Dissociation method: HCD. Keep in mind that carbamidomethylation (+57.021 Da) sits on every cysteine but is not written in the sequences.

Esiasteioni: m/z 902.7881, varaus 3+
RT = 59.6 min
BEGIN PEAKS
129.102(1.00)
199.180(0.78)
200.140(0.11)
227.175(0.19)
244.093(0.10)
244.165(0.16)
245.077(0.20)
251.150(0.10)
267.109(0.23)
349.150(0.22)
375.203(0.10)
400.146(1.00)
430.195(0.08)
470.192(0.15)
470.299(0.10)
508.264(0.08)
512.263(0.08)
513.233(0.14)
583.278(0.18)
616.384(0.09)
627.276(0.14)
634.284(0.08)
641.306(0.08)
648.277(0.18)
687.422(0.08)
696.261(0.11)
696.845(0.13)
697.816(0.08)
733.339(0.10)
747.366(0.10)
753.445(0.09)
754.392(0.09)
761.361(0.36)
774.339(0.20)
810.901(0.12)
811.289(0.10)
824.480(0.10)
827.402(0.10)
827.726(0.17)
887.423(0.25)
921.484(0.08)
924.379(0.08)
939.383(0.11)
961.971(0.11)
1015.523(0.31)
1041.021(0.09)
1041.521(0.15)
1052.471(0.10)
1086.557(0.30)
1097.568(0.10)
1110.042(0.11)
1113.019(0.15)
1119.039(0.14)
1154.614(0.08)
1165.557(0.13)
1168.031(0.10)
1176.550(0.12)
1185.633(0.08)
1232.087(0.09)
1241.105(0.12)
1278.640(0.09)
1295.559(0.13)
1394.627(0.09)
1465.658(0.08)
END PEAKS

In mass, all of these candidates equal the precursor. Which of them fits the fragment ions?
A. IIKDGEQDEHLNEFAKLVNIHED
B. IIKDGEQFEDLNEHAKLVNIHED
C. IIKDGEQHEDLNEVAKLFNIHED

Candidate C: IIKDGEQHEDLNEVAKLFNIHED. b and y ions that find a matching peak: 15 for A, 9 for B and 22 for C.

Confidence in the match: high
Ions assigned: a2 (199.18) | internal AK (200.14) | b2 (227.18) | internal NE (244.09) | y2-H2O (245.08) | internal IH (251.15) | internal HE (267.11) | internal LFN (375.20) | y3 (400.15) | internal KDGE (430.20) | b4 (470.30) | y8^2+ (508.26) | internal FNIH (512.26) | y4 (513.23) | b10^2+ (583.28) | y5 (627.28) | b12^2+ (696.85) | b13^2+ (761.36) | y6 (774.34) | b14^2+ (810.90) | y21^3+ (827.40) | y7 (887.42) | b8 (921.48) | y16^2+ (961.97) | y8 (1015.52) | y9 (1086.56) | b19^2+ (1097.57) | y19-H2O^2+ (1110.04) | y19^2+ (1119.04) | b10 (1165.56) | y20-NH3^2+ (1168.03) | y20^2+ (1176.55) | y10 (1185.63) | y21-NH3^2+ (1232.09) | b11 (1278.64)